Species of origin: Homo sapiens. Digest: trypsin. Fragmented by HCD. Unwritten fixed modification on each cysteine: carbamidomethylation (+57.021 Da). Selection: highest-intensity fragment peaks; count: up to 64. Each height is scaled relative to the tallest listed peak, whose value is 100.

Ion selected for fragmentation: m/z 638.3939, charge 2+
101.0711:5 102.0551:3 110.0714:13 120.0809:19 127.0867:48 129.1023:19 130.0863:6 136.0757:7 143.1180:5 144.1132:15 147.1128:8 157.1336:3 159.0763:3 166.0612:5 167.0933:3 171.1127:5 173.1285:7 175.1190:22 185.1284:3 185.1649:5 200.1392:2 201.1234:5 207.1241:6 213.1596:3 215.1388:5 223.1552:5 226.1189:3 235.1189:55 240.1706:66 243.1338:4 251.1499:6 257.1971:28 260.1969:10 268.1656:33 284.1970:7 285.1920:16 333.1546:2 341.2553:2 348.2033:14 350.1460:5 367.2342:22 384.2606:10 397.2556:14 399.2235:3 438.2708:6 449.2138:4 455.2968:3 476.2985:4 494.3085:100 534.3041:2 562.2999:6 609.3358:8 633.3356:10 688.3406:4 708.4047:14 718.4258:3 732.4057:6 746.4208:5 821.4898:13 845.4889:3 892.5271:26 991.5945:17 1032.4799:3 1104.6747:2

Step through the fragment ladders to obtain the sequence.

The 2+ precursor at m/z 638.3939 corresponds to a neutral mass of 1274.773 Da.

The y series goes from the C-terminus, and its starting value is water plus a proton (19.018):
y1 147.1128: +128.0950 = K
y2 260.1969: +113.0841 = L/I
y3 397.2556: +137.0587 = H
y4 494.3085: +97.0529 = P
y5 609.3358: +115.0273 = D
y6 708.4047: +99.0689 = V
y7 821.4898: +113.0851 = L/I
y8 892.5271: +71.0373 = A
y9 991.5945: +99.0674 = V
y10 1104.6747: +113.0802 = L/I
MH+ exceeds the last y ion by 171.11, corresponding to K with the terminal +43.01

With a proton (1.007) as the starting point, the b ladder from the N-terminus reads:
b2 285.1920: +284.1847 = possibly K + R
b3 384.2606: +99.0686 = V
b4 455.2968: +71.0362 = A

It matches [Carbamyl]-KLVAIVDPHIK, which is 1274.771 Da by calculation. The ladders do not distinguish L from I.

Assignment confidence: 95%
Peak identities: 147.11 is y_1; 260.20 is y_2; 397.26 is y_3; 494.31 is y_4; 609.34 is y_5; 708.40 is y_6; 821.49 is y_7; 892.53 is y_8; 991.59 is y_9; 1104.67 is y_10; 285.19 is b_2; 384.26 is b_3; 455.30 is b_4; 129.10 is y_1-H2O; 130.09 is y_1-NH3; 476.30 is y_4-H2O; 268.17 is b_2-NH3; 367.23 is b_3-NH3; 438.27 is b_4-NH3; 144.11 is a_1; 257.20 is a_2; 143.12 is int(VA-CO); 157.13 is int(AI-CO); 171.11 is int(VA); 185.13 is int(AI); 185.16 is int(LV-CO); 207.12 is int(PH-CO); 213.16 is int(LV); 223.16 is int(HI-CO); 235.12 is int(PH); 251.15 is int(HI); 284.20 is int(LVA); 348.20 is int(PHI); 350.15 is int(DPH); 399.22 is int(AIVD); 449.21 is int(VDPH); 110.07 is imm H